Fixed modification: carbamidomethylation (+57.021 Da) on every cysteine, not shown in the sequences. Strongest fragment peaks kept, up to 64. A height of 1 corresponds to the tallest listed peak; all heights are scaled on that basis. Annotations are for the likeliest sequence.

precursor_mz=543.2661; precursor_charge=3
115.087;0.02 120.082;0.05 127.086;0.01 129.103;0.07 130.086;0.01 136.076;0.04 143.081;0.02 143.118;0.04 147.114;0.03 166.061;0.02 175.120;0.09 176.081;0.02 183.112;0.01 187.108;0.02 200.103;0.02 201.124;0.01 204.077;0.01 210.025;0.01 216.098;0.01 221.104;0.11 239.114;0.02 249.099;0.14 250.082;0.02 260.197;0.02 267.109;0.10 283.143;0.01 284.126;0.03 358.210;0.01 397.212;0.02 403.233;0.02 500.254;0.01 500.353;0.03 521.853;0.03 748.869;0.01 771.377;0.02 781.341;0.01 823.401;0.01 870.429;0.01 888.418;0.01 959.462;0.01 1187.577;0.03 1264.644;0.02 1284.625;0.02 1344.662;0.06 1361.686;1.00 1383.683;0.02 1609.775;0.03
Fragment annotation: y1 +R (175.12), y3 +LD (403.23), y6 +QYE (823.40), y10 (1264.64), y11 +P (1361.69), y12+++ +H (500.25), b2 +EH (267.11), y11-NH3 (1344.66), b2-H2O (249.10), a2 (239.11), imm(Y) (136.08)
Possible sequences:
1. EHPGRVEQYELDR, 0.90
Monoisotopic mass: 1626.7750 Da
Mass error: +0.9 ppm
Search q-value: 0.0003
Measured neutral mass: 1626.776 Da
Residues the ladder does not order: G4-E7, Q8-E10, L11-D12

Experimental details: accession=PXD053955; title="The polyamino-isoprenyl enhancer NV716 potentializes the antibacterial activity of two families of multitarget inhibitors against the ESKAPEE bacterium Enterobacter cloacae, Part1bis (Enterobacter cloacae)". Material from Enterobacter cloacae was analysed. Conditions of this sample: strain: ATCC 23355; material: cell lysate; extract: streptavidin enrichment of click-labelled proteins. The digestion used trypsin. The spectra were recorded on Q Exactive Plus. Note that fragments of known charge are reported as if singly charged.